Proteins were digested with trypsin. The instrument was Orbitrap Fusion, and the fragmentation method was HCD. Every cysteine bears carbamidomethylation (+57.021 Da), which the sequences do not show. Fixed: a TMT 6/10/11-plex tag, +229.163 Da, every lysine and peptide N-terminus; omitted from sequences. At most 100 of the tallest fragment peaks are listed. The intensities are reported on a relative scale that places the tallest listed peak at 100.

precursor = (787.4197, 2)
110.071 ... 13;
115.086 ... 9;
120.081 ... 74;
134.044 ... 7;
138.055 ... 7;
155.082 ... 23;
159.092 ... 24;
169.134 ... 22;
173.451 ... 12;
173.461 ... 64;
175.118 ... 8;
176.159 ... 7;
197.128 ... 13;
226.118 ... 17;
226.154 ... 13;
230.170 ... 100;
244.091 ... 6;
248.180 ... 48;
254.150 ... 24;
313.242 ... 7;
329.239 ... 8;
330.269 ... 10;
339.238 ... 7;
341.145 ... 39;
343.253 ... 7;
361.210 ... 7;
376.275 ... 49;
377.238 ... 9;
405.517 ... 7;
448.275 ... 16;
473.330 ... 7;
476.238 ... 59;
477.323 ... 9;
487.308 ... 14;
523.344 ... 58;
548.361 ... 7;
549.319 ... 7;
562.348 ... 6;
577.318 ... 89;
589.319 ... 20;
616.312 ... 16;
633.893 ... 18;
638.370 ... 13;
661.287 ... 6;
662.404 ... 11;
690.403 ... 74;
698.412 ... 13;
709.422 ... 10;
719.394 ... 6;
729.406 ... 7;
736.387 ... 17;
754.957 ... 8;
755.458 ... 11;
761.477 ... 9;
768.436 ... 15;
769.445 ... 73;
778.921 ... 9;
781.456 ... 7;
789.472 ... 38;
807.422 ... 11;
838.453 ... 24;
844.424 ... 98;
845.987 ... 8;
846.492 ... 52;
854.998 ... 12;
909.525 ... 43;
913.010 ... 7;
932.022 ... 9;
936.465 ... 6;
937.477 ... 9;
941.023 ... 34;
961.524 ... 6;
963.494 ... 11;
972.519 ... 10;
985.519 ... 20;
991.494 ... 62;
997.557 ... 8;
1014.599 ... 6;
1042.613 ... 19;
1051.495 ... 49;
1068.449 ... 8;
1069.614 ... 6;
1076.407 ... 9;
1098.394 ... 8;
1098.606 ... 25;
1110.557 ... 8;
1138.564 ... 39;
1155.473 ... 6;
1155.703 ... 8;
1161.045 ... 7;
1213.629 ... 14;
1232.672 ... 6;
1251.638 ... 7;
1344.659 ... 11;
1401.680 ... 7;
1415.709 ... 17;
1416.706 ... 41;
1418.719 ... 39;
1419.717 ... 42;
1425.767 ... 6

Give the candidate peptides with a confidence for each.
MDIFAEDFK
Assignment confidence: 0.99
Alternatives: nothing close

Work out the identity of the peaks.
120.08 = imm. F; 230.17 = intact tag; 361.21 = b1; 376.28 = y1; 476.24 = b2; 523.34 = y2; 589.32 = b3; 638.37 = y3; 736.39 = b4; 807.42 = b5; 838.45 = y5; 936.47 = b6; 985.52 = y6; 1051.50 = b7; 1098.61 = y7; 1213.63 = y8

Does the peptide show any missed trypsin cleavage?
Zero missed sites.

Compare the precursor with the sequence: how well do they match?
By calculation the m/z is 787.4205, which means an error of -1.0 ppm.

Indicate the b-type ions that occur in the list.
b1, b2, b3, b4, b5, b6 and b7.

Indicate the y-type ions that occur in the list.
y1, y2, y3, y5, y6, y7 and y8.